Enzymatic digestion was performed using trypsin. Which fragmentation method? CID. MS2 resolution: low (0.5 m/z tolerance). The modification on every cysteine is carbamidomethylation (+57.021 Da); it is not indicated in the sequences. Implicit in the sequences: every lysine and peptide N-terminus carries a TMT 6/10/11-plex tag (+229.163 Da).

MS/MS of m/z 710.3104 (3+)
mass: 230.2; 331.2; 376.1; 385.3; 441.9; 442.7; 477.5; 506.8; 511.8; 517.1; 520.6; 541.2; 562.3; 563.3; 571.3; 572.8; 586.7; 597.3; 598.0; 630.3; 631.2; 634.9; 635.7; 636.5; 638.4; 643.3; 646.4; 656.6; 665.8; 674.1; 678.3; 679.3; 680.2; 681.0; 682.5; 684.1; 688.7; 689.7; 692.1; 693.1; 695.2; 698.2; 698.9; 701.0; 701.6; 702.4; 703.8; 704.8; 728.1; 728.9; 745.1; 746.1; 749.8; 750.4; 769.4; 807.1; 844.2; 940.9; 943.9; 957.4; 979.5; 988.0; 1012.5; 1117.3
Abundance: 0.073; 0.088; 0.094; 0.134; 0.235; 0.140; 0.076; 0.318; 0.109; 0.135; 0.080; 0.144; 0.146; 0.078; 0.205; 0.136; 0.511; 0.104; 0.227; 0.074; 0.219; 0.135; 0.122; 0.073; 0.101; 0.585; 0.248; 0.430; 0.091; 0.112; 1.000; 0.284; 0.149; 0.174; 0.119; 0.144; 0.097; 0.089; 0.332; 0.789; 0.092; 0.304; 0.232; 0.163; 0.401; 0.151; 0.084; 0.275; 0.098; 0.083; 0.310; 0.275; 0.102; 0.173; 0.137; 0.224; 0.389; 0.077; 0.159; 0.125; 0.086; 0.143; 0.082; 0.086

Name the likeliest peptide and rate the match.
ECHINECLVNNGGCSH
Chance of being right: 0.99

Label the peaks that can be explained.
y5 at 517.1 | y6 at 631.2 | y7 at 745.1 | y8 at 844.2 | y9 at 957.4 | y10 at 1117.3 | y12++ at 681.0 | b4 at 769.4 | b4++ at 385.3 | b6 at 1012.5 | b6++ at 506.8 | b7++ at 586.7 | b8++ at 643.3 | b9++ at 693.1 | b10++ at 749.8 | b11++ at 807.1 | b14++ at 943.9 | a1 at 331.2

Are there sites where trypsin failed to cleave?
It has none.

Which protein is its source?
Very low-density lipoprotein receptor (VLDLR, P98155, Homo sapiens), residues 354 to 369 (not unique: other genes encoding it, 1).